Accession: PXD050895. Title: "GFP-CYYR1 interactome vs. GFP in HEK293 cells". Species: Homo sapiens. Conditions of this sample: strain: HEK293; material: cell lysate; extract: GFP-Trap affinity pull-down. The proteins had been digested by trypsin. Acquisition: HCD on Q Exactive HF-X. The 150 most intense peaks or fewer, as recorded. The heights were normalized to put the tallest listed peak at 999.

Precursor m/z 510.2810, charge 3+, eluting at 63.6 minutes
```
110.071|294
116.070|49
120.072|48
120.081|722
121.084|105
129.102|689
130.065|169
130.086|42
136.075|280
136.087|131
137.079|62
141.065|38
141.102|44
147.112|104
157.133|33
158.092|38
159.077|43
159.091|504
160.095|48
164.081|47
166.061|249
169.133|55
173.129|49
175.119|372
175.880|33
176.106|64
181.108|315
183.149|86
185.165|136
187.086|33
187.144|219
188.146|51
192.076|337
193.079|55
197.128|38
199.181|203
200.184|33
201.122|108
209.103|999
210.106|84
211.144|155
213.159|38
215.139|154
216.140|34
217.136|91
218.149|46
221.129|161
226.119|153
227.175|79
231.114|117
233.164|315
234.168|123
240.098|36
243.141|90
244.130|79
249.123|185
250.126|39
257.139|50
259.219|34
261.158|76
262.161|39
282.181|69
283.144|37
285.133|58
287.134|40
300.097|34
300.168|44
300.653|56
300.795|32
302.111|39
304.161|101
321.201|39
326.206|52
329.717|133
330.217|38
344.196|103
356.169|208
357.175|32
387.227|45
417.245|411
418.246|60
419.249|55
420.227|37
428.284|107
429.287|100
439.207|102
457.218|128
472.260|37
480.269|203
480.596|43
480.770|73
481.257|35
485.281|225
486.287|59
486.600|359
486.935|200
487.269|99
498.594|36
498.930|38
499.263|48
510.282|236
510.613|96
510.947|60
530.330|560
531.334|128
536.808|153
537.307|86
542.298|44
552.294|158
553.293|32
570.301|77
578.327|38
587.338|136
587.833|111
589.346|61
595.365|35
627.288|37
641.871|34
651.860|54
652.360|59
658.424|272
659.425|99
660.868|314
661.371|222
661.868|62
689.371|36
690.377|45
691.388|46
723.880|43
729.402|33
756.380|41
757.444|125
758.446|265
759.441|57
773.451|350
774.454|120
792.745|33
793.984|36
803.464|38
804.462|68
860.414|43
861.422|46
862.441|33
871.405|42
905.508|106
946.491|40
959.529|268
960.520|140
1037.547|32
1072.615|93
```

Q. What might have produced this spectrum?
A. AHFTIWDKLLER
Estimated confidence: near certain

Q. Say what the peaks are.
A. immonium H at 110.071, immonium F at 120.081, immonium F iso1 at 121.084, y1-NH3+ at 158.092, immonium W at 159.091, immonium W iso1 at 160.095, y1+ at 175.119, a2+ at 181.108, int TI-CO at 187.144, int TI-CO iso1 at 188.146, int TI-H2O at 197.128, int LL-CO at 199.181, int LL-CO iso1 at 200.184, b2+ at 209.103, b2+ iso1 at 210.106, int TI at 215.139, int TI iso1 at 216.140, int FT-CO at 221.129, int LL at 227.175, int FT-H2O at 231.114, int DK at 244.130, int FT at 249.123, int FT iso1 at 250.126, int HF-CO at 257.139, int HF at 285.133, y2-NH3+ at 287.134, int IW at 300.168, int WD at 302.111, y2+ at 304.161, y5-NH3++ at 321.201, y5++ at 329.717, y5++ iso1 at 330.217, b3+ at 356.169, b3+ iso1 at 357.175, y6++ at 387.227, y3+ at 417.245, y3+ iso1 at 418.246, b4-H2O+ at 439.207, b4+ at 457.218, y7++ at 480.269, y7++ iso1 at 480.770, y11+++ at 486.600, y11+++ iso1 at 486.935, y11+++ iso2 at 487.269, int HFTI at 499.263, p+++ at 510.282, p+++ iso1 at 510.613, p+++ iso2 at 510.947, y4+ at 530.330, y4+ iso1 at 531.334, y8++ at 536.808, y8++ iso1 at 537.307, b5-H2O+ at 552.294, b5-H2O+ iso1 at 553.293, b5+ at 570.301, y9-H2O++ at 578.327, y9++ at 587.338, y10-H2O++ at 651.860, y10-NH3++ at 652.360, y5+ at 658.424, y5+ iso1 at 659.425, y10++ at 660.868, y10++ iso1 at 661.371, y10++ iso2 at 661.868, y11++ at 729.402, b6+ at 756.380, y6+ at 773.451, y6+ iso1 at 774.454, b7+ at 871.405, y7+ at 959.529, y8+ at 1072.615